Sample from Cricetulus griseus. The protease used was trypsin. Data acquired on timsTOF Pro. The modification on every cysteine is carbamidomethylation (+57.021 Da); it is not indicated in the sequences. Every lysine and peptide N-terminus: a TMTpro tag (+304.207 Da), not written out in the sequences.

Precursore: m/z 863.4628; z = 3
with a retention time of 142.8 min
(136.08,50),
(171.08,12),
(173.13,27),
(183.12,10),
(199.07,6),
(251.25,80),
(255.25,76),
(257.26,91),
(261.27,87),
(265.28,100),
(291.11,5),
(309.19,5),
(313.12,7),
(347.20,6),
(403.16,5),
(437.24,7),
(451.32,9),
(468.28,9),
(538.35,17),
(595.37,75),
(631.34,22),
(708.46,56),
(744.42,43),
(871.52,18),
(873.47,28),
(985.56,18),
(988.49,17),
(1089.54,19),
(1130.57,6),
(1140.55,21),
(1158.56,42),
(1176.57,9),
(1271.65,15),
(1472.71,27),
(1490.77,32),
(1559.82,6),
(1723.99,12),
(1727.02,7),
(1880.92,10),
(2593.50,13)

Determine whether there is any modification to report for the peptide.
No, nothing to report.

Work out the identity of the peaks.
136.08 imm(Y)
451.32 y(1)
468.28 b(1)
538.35 y(2)
595.37 y(3)
631.34 b(2)
708.46 y(4)
744.42 b(3)
871.52 y(5)
873.47 b(4)
985.56 y(6)
988.49 b(5)
1089.54 b(6)
1158.56 b(7)-H2O
1176.57 b(7)
1271.65 b(8)-H2O
1472.71 b(10)-H2O
1880.92 b(13)

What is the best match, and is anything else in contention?
YYLEDTSLNSINYLGSK
P(correct): 99%

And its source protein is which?
Malonyl-CoA decarboxylase, mitochondrial (Mlycd, A0A3L7HTW1), residues 455 to 471; the same sequence is also encoded elsewhere (other genes: 1).